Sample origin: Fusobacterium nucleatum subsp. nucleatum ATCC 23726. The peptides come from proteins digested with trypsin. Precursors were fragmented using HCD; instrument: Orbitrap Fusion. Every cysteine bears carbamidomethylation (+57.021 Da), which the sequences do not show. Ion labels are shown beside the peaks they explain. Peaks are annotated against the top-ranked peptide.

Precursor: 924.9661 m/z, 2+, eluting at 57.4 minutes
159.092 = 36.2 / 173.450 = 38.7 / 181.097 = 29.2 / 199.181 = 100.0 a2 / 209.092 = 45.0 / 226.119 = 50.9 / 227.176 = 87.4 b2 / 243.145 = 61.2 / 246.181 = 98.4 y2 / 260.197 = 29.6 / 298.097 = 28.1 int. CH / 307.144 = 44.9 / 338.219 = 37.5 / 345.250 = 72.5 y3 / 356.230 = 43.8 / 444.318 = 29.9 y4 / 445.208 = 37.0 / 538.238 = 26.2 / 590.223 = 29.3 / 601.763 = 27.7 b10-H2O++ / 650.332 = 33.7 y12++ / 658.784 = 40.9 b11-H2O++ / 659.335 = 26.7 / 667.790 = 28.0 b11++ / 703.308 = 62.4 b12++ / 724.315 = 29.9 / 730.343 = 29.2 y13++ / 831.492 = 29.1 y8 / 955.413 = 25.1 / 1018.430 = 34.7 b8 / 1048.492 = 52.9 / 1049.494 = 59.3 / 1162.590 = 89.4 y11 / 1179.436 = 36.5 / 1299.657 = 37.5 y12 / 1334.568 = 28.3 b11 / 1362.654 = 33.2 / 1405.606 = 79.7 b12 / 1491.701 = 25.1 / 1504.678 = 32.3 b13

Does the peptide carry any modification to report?
The answer is no.

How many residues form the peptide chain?
A total of 16 residues.

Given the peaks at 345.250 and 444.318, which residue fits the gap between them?
That is a gap of 99.068, so it matches valine (V) (residue mass 99.068).

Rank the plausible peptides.
LIYCHSEDTTNAVVVK
How sure: 0.99

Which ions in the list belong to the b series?
b2, b8, b11, b12 and b13.